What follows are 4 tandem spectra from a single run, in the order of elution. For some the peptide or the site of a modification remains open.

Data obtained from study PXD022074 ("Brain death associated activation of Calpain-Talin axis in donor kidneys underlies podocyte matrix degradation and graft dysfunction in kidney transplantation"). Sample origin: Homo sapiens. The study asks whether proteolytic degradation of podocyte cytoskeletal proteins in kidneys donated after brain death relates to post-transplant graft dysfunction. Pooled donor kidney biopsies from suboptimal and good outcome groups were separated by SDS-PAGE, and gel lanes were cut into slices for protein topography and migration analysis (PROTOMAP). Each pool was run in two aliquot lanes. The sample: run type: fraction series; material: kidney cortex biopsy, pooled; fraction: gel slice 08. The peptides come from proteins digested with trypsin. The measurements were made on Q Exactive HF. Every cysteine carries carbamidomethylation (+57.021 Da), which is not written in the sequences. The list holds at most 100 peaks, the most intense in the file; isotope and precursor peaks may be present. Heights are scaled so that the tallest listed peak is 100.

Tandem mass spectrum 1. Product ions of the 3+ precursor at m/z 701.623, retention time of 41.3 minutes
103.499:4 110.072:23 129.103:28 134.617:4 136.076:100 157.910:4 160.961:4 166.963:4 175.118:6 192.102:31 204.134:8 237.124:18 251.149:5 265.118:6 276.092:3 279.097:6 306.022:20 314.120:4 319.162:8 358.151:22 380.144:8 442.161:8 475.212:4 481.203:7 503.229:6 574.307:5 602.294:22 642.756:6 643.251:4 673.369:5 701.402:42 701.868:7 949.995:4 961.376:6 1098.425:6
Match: YTDYYIWHDCTHEN(deam)GK - highly likely, 90%
PTMs: deamidation on N14
Calculated monoisotopic mass: 2101.8476 Da
Bonds covered: 7 of 15
Precursor neutral mass: 2101.847 Da
Peaks accounted for: imm. H at 110.07 | y1-H2O at 129.10 | imm. Y at 136.08 | y2 at 204.13 | a2 at 237.12 | b2 at 265.12 | int DY at 279.10 | y3 at 319.16 | b3 at 380.14 | int DYY at 442.16 | y10++ at 642.76 | y8 at 961.38 | y9 at 1098.43

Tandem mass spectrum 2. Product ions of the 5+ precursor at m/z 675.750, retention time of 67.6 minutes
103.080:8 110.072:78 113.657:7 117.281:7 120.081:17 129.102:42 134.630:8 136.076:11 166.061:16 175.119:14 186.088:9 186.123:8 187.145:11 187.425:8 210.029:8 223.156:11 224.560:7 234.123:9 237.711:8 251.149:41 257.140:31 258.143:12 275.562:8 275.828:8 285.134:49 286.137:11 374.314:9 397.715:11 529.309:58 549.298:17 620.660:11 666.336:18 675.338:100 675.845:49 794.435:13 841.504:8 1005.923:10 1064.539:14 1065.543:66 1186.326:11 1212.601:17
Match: IHYDSIKLYEKLEEETGQVVGFHQPGSIR selected as M+2 - about even, 55%; else IHYDSIKLYEKLEEETGQ(deam)VVGFHQPGSIR selected as M+1 - less likely, 5%
The 1 Da shift has two readings: isotope or deamidation.
Precursor neutral mass: 3373.714 Da (M+2 peak)
Peaks accounted for (top candidate): imm. H at 110.07 | imm. F at 120.08 | imm. Y at 136.08 | y1 at 175.12 | a2 at 223.16 | b2 at 251.15 | int GSI at 258.14 | y7++ at 397.72 | y5 at 529.31 | y10++ at 549.30 | y7 at 794.44

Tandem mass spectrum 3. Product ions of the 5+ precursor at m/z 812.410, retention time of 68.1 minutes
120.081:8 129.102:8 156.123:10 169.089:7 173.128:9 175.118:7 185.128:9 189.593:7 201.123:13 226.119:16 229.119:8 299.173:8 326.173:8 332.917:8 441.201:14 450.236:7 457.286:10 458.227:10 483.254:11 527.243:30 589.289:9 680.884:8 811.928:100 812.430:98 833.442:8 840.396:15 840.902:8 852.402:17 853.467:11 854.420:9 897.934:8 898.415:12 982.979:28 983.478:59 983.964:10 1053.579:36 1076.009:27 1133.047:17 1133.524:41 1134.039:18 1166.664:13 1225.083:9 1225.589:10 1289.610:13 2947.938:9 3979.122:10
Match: ALPQSVDPLDIETVEAINWGLDSYSHKEDASAFPGKR selected as M+2 - highly likely, 85%
PTMs: none
Calculated monoisotopic mass: 4054.9912 Da
Bonds covered: 11 of 36
Precursor neutral mass: 4057.014 Da (M+2 peak)
Peaks accounted for: imm. F at 120.08 | y1 at 175.12 | b2 at 185.13 | y4 at 457.29 | int PQSVD at 527.24 | y8 at 833.44 | y15++ at 840.40 | y15++ iso1 at 840.90 | y16++ at 897.93 | y18++ at 982.98 | y18++ iso1 at 983.48 | y19++ at 1076.01 | y20++ at 1133.05 | y22++ at 1225.08 | y22++ iso1 at 1225.59 | y23++ at 1289.61

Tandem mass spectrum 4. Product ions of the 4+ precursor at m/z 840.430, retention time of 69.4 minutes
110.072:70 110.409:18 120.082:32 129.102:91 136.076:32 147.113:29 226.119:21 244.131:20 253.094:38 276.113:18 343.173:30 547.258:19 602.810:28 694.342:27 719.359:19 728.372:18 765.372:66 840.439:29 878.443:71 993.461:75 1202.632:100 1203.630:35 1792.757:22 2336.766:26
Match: RADFGFAIDKTIAYGYIHDPSGGPVSLDFVK selected as M+2 - highly likely, 90%
PTMs: none
Calculated monoisotopic mass: 3355.6877 Da
Bonds covered: 8 of 30
Precursor neutral mass: 3357.691 Da (M+2 peak)
Peaks accounted for: imm. H at 110.07 | imm. F at 120.08 | y1-H2O at 129.10 | imm. Y at 136.08 | y1 at 147.11 | int HD at 253.09 | b3 at 343.17 | b5 at 547.26 | b11-H2O++ at 602.81 | b6 at 694.34 | y14-NH3++ at 719.36 | b7 at 765.37 | b8 at 878.44 | b9 at 993.46 | y12 at 1202.63 | y12 iso1 at 1203.63